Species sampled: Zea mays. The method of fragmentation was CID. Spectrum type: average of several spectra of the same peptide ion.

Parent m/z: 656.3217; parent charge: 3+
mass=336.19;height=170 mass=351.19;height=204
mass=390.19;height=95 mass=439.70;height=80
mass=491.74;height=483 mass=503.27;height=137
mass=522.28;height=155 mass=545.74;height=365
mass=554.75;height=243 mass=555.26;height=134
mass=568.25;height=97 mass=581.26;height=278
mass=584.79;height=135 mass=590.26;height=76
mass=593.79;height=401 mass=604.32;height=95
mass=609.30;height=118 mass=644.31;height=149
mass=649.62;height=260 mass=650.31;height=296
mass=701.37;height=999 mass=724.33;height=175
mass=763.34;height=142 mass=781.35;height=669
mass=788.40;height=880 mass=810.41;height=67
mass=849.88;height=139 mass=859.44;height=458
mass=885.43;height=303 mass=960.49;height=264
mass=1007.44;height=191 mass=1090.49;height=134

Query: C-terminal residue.
The residue is lysine (K).

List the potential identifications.
  HVVWSN[Deamidated]GPETASPTLQDK [secure, 99%]

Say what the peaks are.
390.19 = y3, 503.27 = y4, 604.32 = y5, 701.37 = y6, 351.19 = y6++, 788.40 = y7, 859.44 = y8, 960.49 = y9, 593.79 = y11++, 336.19 = b3, 522.28 = b4, 609.30 = b5, 724.33 = b6, 781.35 = b7, 439.70 = b8++, 1007.44 = b9, 554.75 = b10++, 590.26 = b11++, 584.79 = y11-H2O++, 763.34 = b7-H2O, 545.74 = b10-H2O++, 581.26 = b11-H2O++, 650.31 = precursor-H2O+++, 555.26 = internal-PTLQD

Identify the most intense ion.
m/z 701.37 is due to y6, that is, the last 6 residues (PTLQDK), charge 1+.

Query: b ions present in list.
b3, b4, b5, b6, b7, b8, b9, b10 and b11.

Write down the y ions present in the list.
y3, y4, y5, y6, y7, y8, y9 and y11.

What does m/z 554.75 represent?
The signal at m/z 554.75 corresponds to b10++, namely the first 10 residues (HVVWSNGPET), charge 2+.